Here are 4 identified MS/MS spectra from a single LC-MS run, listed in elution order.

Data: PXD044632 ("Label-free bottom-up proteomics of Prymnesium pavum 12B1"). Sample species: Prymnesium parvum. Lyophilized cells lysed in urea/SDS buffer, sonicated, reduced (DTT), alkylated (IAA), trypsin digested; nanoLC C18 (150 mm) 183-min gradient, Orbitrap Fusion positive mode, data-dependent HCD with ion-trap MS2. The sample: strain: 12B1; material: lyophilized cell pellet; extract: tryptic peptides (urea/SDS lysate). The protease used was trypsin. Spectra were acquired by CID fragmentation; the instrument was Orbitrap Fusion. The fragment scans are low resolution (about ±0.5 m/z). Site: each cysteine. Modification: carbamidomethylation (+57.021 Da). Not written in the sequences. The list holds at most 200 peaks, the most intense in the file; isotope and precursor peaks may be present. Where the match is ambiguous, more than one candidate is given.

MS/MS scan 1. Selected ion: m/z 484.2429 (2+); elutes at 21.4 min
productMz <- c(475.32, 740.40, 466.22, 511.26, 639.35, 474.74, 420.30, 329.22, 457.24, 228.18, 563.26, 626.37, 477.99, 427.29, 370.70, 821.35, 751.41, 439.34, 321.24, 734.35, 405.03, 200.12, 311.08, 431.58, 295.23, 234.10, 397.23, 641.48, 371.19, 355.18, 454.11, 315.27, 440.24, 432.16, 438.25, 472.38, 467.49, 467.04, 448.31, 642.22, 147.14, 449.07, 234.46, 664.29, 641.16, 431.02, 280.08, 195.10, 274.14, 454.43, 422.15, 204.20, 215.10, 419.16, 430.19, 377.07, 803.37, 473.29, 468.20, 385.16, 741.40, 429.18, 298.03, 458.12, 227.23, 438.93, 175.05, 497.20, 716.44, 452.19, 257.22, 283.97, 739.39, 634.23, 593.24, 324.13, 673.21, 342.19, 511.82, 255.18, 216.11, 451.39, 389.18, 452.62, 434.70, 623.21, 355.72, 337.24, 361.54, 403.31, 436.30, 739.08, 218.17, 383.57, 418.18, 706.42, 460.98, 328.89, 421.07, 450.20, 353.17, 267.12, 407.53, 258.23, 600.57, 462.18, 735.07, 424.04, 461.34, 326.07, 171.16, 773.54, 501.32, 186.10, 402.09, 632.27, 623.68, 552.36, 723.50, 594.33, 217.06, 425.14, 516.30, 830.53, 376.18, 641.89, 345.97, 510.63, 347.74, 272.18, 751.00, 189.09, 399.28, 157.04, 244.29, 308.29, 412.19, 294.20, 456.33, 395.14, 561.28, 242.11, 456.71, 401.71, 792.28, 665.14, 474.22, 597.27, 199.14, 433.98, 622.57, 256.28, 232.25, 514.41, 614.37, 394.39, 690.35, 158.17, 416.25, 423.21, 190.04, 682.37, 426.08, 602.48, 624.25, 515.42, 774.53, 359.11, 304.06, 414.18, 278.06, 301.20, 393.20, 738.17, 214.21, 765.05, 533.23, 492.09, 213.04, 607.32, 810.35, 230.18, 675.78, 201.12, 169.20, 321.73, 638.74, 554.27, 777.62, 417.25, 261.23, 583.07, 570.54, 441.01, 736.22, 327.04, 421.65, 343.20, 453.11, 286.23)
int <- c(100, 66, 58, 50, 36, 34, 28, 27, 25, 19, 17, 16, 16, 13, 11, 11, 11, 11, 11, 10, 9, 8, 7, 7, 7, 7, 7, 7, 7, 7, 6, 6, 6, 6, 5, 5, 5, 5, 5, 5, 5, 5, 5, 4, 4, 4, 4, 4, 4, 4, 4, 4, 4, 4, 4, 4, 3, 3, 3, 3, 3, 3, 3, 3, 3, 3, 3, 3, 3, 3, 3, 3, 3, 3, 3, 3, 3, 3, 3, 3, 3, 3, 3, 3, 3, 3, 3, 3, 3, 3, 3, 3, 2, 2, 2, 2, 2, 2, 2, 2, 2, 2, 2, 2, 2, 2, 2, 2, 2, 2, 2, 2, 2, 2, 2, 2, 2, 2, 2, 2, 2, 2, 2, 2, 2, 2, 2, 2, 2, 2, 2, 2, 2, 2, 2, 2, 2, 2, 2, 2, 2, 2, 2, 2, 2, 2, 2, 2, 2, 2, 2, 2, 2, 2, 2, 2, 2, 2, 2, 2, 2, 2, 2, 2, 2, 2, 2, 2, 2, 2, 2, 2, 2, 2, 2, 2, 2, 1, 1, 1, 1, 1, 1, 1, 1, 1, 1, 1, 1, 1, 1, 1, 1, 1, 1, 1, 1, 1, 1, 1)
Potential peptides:
1. GGITQGGYSK | 99%
Assignments: 475.32 [parent-18^2+] | 740.40 [y7] | 511.26 [y5] | 639.35 [y6] | 329.22 [b4] | 457.24 [b5] | 228.18 [b3] | 427.29 [y8^2+] | 370.70 [y7^2+] | 821.35 [b9] | 439.34 [b5-18] | 734.35 [b8] | 200.12 [a3] | 234.10 [y2] | 397.23 [y3] | 147.14 [y1] | 803.37 [b9-18] | 741.40 [y7 isotope] | 458.12 [b5 isotope]

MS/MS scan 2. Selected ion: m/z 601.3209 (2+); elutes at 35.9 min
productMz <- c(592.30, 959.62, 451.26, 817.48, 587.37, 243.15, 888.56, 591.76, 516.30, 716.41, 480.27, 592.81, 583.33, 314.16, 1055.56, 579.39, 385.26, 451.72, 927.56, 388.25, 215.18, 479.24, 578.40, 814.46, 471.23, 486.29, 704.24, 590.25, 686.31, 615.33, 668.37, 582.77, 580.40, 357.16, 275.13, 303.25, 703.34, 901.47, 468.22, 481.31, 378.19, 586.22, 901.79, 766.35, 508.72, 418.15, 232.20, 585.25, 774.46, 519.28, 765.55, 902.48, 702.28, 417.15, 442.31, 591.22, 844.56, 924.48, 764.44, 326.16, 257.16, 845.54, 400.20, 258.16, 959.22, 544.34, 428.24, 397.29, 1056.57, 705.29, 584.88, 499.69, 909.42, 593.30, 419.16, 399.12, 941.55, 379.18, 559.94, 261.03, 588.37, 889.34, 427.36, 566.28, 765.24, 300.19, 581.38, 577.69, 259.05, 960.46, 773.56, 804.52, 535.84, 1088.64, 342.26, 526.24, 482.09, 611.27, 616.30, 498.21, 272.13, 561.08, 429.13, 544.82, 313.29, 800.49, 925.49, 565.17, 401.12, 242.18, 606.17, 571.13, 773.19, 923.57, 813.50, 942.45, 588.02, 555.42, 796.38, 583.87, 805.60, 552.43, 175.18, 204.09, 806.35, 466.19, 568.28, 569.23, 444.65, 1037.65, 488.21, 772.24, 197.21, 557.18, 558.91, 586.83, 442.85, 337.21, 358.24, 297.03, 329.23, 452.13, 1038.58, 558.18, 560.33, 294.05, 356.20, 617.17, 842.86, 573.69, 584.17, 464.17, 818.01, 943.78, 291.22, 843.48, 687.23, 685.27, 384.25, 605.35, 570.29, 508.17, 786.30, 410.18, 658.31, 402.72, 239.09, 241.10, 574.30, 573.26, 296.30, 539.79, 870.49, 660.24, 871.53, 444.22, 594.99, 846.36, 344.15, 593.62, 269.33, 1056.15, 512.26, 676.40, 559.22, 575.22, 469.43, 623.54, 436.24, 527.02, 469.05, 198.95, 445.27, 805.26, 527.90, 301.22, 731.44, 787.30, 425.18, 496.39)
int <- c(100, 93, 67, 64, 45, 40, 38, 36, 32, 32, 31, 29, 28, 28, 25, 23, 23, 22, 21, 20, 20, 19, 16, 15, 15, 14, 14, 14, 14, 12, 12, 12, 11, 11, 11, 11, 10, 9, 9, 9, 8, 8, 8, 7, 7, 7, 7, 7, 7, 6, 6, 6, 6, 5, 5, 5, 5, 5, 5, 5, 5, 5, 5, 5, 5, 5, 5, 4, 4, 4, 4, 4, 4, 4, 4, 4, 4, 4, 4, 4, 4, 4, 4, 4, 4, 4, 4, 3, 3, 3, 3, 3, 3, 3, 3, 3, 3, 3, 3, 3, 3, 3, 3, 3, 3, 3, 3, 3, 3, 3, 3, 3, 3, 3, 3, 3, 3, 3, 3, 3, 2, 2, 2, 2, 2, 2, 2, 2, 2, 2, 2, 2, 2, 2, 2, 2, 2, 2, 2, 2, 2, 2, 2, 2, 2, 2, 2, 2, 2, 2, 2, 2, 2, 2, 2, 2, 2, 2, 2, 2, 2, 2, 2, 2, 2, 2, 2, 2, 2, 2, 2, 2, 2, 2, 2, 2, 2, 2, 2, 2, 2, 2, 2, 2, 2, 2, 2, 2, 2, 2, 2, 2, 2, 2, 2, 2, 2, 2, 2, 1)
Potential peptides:
1. LEAATEAQIQK | 99%
Assignments: 592.30 [parent-18^2+] | 959.62 [y9] | 817.48 [y7] | 587.37 [y5] | 243.15 [b2] | 888.56 [y8] | 516.30 [y4] | 716.41 [y6] | 480.27 [y9^2+] | 314.16 [b3] | 1055.56 [b10] | 385.26 [b4] | 927.56 [b9] | 388.25 [y3] | 215.18 [a2] | 814.46 [b8] | 486.29 [b5] | 686.31 [b7] | 615.33 [b6] | 668.37 [b7-18] | 357.16 [a4] | 275.13 [y2] | 468.22 [b5-18] | 257.16 [y2-18] | 941.55 [y9-18] | 960.46 [y9 isotope] | 1088.64 [y10] | 616.30 [b6 isotope] | 796.38 [b8-18] | 687.23 [b7 isotope] | 469.05 [b5-18 isotope]

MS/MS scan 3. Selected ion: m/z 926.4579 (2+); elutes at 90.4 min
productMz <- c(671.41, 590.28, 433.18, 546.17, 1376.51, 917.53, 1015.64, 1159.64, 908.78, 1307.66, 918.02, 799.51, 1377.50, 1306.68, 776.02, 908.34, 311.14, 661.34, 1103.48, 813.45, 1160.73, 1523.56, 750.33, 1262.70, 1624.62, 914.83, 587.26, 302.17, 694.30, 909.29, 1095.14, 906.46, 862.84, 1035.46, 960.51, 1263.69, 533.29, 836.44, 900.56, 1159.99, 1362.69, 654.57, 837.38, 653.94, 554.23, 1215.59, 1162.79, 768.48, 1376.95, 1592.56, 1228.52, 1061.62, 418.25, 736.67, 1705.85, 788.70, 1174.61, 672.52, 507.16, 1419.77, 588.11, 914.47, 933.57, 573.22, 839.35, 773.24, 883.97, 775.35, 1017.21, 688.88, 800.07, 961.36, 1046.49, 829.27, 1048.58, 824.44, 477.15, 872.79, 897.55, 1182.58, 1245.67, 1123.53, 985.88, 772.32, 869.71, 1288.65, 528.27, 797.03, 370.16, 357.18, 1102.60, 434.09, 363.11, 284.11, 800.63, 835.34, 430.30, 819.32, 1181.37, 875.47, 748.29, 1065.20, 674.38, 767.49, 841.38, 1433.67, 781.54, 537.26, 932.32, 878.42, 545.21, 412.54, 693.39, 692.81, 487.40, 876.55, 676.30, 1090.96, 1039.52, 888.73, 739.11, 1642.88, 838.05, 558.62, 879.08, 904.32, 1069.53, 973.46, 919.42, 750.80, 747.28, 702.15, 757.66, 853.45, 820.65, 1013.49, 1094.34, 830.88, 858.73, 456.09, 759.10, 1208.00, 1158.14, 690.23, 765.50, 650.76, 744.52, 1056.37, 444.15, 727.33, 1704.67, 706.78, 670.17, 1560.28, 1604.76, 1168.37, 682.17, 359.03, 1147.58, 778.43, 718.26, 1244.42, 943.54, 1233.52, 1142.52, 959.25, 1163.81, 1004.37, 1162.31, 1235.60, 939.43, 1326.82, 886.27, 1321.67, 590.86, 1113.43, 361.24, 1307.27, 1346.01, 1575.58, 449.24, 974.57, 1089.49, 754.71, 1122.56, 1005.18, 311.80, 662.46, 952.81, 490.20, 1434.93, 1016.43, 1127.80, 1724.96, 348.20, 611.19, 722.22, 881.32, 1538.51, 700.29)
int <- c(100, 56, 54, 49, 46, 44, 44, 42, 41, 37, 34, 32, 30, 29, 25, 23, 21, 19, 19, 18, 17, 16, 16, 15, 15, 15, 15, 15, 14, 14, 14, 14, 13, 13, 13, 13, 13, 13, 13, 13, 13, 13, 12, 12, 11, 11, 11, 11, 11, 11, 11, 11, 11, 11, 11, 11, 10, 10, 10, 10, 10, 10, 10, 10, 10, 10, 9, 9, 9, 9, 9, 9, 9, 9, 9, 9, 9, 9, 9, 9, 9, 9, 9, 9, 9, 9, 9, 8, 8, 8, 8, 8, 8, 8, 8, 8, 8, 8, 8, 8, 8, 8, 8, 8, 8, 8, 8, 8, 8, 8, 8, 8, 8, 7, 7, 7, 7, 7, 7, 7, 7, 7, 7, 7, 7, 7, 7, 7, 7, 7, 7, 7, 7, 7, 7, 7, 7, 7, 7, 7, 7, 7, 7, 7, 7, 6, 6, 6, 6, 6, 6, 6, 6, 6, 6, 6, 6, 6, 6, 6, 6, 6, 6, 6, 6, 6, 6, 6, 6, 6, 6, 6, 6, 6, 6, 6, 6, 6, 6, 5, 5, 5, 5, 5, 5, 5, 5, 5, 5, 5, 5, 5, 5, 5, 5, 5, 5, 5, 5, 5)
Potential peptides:
1. [+27.9949]-ASDMLFGSSEKPSVQLK | 90%
Assignments: 671.41 [y6] | 433.18 [b4] | 546.17 [b5] | 917.53 [parent-18^2+] | 1015.64 [y9] | 1159.64 [y11] | 799.51 [y7] | 1306.68 [y12] | 776.02 [y14^2+] | 750.33 [b7] | 302.17 [b3] | 906.46 [b9-18] | 1035.46 [b10-18] | 653.94 [y12^2+] | 1705.85 [b16] | 672.52 [y6 isotope] | 1419.77 [y13] | 528.27 [b5-18] | 1102.60 [y10] | 434.09 [b4 isotope] | 284.11 [b3-18] | 819.32 [b8-18] | 781.54 [y7-18] | 693.39 [b6] | 487.40 [y4]

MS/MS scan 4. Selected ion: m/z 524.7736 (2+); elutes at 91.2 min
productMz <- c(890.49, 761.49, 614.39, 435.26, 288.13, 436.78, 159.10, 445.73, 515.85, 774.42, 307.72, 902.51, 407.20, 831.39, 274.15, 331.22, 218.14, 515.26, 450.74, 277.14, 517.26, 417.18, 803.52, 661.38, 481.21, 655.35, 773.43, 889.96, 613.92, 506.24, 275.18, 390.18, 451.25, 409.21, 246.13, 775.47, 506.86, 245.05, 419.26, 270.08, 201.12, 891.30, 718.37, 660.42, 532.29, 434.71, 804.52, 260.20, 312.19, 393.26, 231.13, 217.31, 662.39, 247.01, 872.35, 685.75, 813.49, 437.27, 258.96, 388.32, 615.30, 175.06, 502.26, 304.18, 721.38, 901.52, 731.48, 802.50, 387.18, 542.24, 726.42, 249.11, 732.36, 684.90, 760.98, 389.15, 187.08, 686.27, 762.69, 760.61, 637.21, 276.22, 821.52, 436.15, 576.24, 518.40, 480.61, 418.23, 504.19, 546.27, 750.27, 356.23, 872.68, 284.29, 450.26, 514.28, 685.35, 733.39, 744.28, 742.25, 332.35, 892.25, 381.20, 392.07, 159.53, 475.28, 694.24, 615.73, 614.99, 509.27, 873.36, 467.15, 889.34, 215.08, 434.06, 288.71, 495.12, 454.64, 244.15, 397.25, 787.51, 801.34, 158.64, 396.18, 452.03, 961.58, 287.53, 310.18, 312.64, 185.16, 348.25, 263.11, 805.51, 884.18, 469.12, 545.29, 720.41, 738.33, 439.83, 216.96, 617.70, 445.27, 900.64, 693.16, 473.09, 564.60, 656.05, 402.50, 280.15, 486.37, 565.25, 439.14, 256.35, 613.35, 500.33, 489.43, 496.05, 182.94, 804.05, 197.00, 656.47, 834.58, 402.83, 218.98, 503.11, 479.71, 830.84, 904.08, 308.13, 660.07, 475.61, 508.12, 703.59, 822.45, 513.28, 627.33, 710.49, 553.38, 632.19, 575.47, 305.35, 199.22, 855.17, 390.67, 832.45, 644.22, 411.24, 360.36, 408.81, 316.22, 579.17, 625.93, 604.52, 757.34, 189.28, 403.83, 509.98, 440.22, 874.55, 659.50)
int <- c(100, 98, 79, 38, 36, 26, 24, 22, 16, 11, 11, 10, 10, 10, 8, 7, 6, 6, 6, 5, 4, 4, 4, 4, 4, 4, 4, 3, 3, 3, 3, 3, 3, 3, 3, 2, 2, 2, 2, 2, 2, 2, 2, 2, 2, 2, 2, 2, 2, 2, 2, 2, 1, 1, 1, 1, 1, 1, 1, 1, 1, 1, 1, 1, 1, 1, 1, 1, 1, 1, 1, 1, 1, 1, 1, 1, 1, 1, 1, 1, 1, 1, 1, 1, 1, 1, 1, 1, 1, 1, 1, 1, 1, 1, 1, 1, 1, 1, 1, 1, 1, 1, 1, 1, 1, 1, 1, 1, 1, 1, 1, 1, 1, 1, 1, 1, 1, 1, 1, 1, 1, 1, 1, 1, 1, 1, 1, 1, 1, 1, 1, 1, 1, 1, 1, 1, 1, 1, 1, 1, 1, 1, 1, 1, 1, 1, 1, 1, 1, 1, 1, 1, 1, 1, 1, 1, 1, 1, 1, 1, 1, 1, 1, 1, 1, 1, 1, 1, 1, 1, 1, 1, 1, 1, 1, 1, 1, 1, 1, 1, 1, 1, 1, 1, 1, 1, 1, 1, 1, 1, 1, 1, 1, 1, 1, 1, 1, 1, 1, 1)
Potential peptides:
1. SAEFPWLAK | 99%
Assignments: 890.49 [y7] | 761.49 [y6] | 614.39 [y5] | 435.26 [b4] | 288.13 [b3] | 436.78 [y7-18^2+] | 445.73 [y7^2+] | 515.85 [parent-18^2+] | 307.72 [y5^2+] | 902.51 [b8] | 407.20 [a4] | 831.39 [b7] | 331.22 [y3] | 218.14 [y2] | 517.26 [y4] | 417.18 [b4-18] | 270.08 [b3-18] | 201.12 [y2-17] | 891.30 [y7 isotope] | 718.37 [b6] | 762.69 [y6 isotope] | 436.15 [b4 isotope] | 518.40 [y4 isotope] | 418.23 [b4-18 isotope] | 832.45 [b7 isotope]